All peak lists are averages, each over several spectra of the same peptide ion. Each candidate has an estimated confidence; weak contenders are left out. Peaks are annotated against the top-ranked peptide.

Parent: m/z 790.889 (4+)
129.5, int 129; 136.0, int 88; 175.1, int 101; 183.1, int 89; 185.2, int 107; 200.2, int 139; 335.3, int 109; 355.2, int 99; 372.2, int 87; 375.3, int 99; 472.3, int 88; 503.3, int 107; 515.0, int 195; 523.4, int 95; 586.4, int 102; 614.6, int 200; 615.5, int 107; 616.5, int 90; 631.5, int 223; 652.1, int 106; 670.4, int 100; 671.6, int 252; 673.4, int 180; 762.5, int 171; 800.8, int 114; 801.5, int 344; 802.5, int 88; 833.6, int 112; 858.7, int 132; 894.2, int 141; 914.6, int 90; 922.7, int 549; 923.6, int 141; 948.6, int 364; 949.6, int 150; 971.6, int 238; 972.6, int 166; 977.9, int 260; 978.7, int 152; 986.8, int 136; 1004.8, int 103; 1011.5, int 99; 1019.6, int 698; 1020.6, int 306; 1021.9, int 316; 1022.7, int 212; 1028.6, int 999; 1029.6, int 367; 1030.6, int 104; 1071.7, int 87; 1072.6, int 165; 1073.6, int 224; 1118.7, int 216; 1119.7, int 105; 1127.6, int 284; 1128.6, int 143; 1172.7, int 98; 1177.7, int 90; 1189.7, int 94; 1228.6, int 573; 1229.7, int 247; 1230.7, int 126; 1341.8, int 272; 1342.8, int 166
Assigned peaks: 175.1 [y(1) +R]; 335.3 [y(2) +C[Carbamidomethyl]]; 472.3 [y(3) +H]; 586.4 [y(4) +N]; 673.4 [y(5) +S]; 801.5 [y(6) +Q]; 914.6 [y(7) +I]; 971.6 [y(8) +G]; 1028.6 [y(9) +G]; 515.0 [y(9)^2]; 1127.6 [y(10) +V]; 1228.6 [y(11) +T]; 1341.8 [y(12) +I]; 671.6 [y(12)^2]; 858.7 [y(15)^2 +DC[Carbamidomethyl]V]; 894.2 [y(16)^2 +A]; 922.7 [y(17)^2 +G]; 986.8 [y(18)^2 +Q]; 1021.9 [y(19)^2 +A]; 1071.7 [y(20)^2 +V]; 631.5 [b(5)]; 762.5 [b(6) +M]; 833.6 [b(7) +A]; 948.6 [b(8) +D]; 1019.6 [b(9) +A]; 1118.7 [b(10) +V]; 1189.7 [b(11) +A]; 1172.7 [b(11)-NH3]; 800.8 [y(23)^3 or y(14)^2]; 1011.5 [y(9)-NH3 or y(28)^3]; 802.5 [y(6) iso1]; 949.6 [b(8) iso1]; 972.6 [y(8) iso1]; 1020.6 [b(9) iso1]; 1029.6 [y(9) iso1]; 1119.7 [b(10) iso1]; 1128.6 [y(10) iso1]; 1229.7 [y(11) iso1]; 1342.8 [y(12) iso1]
Rank 1: KLEFLMADAVAQGADC[Carbamidomethyl]VITVGGIQSNHC[Carbamidomethyl]R
Assignment confidence: 99%
Modifications: carbamidomethylation on C16 and carbamidomethylation on C28
Matched intensity: 74%
Backbone bonds with an ion: 22 of 28

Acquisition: The sample was obtained from Zea mays. Fragmentation by HCD. Expect fragment mass errors of up to 0.5 m/z.